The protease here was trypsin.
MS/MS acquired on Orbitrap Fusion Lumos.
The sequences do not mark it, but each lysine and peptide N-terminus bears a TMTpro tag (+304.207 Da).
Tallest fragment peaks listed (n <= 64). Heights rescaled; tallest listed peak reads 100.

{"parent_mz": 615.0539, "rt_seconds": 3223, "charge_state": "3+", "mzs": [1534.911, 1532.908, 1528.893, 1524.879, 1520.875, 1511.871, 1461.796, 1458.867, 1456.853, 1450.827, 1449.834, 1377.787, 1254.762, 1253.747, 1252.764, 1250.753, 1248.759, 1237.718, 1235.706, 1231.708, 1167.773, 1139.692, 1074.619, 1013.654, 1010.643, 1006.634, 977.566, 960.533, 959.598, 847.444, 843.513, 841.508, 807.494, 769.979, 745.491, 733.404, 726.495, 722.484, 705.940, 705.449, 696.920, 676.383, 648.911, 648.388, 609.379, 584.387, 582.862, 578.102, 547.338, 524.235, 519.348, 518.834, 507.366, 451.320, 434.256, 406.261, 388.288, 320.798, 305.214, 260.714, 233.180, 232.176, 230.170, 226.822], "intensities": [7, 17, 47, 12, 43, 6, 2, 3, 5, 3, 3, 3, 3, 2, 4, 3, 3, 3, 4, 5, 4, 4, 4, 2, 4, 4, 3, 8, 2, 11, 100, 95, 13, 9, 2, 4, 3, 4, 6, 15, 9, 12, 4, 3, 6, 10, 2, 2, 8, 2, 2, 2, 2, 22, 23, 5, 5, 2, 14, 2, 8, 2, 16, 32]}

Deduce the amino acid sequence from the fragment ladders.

The precursor appears at m/z 615.0539 with charge 3+; its neutral mass is 1842.140 Da.

b ions read from the N-terminal end; the starting point is a proton (1.007):
b1 434.256: +433.249 = E with the terminal +304.21
b2 547.338: +113.082 = L/I
b3 676.383: +129.045 = E
b4 733.404: +57.021 = G
b5 847.444: +114.040 = N
b6 960.533: +113.089 = L/I
Last b ion to MH+ minus water: 864.60 = a mass that would fit K(+304.21) + K(+304.21)

Combined: ELEGNL<gap 864.60>. These steps give only the mass of each gap. Leu and Ile weigh the same, so both are written L.

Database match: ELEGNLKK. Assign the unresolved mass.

The gap of 864.60 is K(tmtpro)K(tmtpro), calculated 864.604.
The whole peptide comes to 1842.140 Da, against 1842.140 measured.

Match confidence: 0.99
Fragment matches:
* 451.320 = y1
* 1167.773 = y5
* 584.387 = y5++
* 648.911 = y6++
* 705.449 = y7++
* 434.256 = b1
* 547.338 = b2
* 676.383 = b3
* 733.404 = b4
* 847.444 = b5
* 960.533 = b6
* 696.920 = b7++
* 406.261 = a1
* 519.348 = a2
* 648.388 = a3
* 609.379 = p-NH3+++
* 305.214 = tag ion